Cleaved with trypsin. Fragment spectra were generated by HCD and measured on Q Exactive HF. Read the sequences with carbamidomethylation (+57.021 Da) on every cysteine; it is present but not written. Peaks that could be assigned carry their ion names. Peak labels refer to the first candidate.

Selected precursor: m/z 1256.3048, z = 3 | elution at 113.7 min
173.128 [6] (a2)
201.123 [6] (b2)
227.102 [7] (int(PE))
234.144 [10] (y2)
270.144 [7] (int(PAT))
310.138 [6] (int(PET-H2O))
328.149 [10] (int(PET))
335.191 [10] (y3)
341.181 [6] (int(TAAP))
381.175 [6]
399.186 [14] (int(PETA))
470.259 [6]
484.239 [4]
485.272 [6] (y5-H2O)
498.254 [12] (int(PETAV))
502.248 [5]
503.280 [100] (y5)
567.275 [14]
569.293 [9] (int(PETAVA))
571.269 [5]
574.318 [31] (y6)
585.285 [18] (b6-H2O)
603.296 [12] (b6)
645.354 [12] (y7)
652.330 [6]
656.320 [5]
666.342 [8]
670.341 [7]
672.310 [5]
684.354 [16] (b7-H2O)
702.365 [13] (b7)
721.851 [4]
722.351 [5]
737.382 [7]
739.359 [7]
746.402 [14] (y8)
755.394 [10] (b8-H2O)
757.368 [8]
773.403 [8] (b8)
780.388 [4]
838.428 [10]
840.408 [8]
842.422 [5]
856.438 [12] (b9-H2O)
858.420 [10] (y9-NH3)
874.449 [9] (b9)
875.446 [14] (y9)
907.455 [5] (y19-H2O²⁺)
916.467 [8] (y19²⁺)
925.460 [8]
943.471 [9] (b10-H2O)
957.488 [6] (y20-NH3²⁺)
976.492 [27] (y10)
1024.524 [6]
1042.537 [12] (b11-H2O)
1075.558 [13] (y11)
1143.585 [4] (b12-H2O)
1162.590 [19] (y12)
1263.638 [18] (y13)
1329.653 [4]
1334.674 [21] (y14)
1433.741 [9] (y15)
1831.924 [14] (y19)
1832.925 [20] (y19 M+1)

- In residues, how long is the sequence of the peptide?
  It contains 39 residues.

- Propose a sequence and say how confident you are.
  TVTETAVATSVTETSVATSVPETAVATSVTETAAPATSK [strong, 95%]; else TVTEATVATSVTETSVATSVPETAVATSVTETAAPATSK [very weak, 5%]
The order of two neighbouring residues is in doubt.

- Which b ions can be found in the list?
  b2, b6, b7, b8 and b9.